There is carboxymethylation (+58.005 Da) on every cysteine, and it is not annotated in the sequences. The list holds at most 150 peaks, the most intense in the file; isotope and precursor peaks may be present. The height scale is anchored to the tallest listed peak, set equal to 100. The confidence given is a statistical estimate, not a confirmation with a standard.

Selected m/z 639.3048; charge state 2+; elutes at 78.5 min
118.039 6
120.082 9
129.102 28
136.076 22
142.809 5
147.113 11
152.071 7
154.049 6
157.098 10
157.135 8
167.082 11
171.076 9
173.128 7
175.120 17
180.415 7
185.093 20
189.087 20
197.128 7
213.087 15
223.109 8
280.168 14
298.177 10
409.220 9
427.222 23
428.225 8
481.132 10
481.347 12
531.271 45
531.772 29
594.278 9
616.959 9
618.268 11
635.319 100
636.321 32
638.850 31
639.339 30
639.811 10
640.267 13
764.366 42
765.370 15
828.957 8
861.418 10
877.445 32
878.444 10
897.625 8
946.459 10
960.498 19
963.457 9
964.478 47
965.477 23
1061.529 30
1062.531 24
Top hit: SEPSLEPESFR (0.99)
Mods: none | Monoisotopic mass: 1276.5935 Da | Intensity explained: 64% | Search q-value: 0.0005 | From protein: Palmitoyltransferase ZDHHC5 (ZDHHC5, Q9C0B5) | Residues: 398-408
Peak assignments: 175.120 y1, 409.220 y3, 635.319 y5, 764.366 y6, 877.445 y7, 964.478 y8, 1061.529 y9, 531.271 y9^2+, 946.459 y8-H2O, 189.087 a2, 157.098 int. PS-CO, 167.082 int. PS-H2O, 185.093 int. PS, 280.168 int. PSL-H2O, 298.177 int. PSL, 427.222 int. EPSL, 120.082 imm(F), 428.225 int. EPSL isotope, 531.772 y9^2+ isotope, 636.321 y5 isotope, 765.370 y6 isotope, 878.444 y7 isotope, 965.477 y8 isotope, 1062.531 y9 isotope

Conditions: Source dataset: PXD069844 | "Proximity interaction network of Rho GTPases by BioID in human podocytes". Sample organism: Homo sapiens. Sample details: material: immortalized podocytes, streptavidin pulldown; treatment: BioID bait Rac1; genotype: nucleotide-free mutant. enzyme=trypsin. Tandem mass spectra were obtained on Orbitrap Fusion.